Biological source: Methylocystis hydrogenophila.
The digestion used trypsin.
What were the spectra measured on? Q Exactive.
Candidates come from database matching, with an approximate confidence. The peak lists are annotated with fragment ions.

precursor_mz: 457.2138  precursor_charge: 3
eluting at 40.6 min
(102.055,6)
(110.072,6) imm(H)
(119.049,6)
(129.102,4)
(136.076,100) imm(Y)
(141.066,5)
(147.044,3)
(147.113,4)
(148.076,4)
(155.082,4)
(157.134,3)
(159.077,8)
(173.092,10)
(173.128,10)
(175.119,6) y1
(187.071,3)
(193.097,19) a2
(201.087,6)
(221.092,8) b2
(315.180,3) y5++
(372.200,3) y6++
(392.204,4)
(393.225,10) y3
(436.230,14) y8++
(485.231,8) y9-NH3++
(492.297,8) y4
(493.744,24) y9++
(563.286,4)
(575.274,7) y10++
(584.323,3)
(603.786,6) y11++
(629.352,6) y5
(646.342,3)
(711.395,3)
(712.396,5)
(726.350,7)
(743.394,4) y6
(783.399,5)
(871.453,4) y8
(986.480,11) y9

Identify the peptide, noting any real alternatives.
YGYDGANHVFAR 99%

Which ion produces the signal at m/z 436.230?
That peak, m/z 436.230, is y8++: the last 8 residues (GANHVFAR), charge 2+.

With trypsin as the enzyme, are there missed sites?
There are none.

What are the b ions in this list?
b2.